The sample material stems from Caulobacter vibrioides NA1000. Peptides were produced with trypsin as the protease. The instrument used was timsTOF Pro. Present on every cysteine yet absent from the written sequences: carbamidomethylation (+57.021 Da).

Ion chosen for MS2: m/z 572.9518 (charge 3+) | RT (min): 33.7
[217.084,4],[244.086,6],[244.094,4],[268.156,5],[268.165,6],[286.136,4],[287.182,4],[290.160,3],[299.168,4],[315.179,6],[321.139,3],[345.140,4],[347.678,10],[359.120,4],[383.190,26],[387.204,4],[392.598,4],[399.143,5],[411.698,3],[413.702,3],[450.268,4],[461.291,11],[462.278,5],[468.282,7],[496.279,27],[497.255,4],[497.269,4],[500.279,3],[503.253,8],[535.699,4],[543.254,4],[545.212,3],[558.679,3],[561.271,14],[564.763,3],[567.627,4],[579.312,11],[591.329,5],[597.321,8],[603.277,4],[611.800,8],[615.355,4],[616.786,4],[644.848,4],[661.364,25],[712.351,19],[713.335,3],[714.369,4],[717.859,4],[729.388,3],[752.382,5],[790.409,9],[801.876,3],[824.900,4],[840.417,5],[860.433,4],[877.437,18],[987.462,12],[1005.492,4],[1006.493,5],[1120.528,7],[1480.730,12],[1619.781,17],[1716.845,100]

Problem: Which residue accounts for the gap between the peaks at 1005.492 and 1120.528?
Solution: Measured gap 115.036 versus residue mass 115.027: a match to aspartate (D).

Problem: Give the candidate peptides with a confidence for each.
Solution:
  PGIDITDQSEAEWKK, high

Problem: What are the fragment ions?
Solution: p (1716.845) | b5 (496.279) | b4 (383.190) | y5 (661.364) | b7 (712.351) | y7 (877.437) | y14 (1619.781) | y3 (461.291) | b6-H2O (579.312) | y6 (790.409) | b6 (597.321) | y8++ (503.253) | a5 (468.282) | y9 (1120.528) | b3 (268.165) | b8 (840.417) | int. TDQ (345.140) | y8 (1005.492) | y14-NH3++ (801.876)

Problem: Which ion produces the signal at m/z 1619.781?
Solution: Assignment for m/z 1619.781: y14, i.e. the last 14 residues (GIDITDQSEAEWKK), charge 1+.

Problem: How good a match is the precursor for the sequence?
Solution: Calc. m/z 572.9528, error -1.8 ppm.

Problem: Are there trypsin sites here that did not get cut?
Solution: The count is 1, after K14.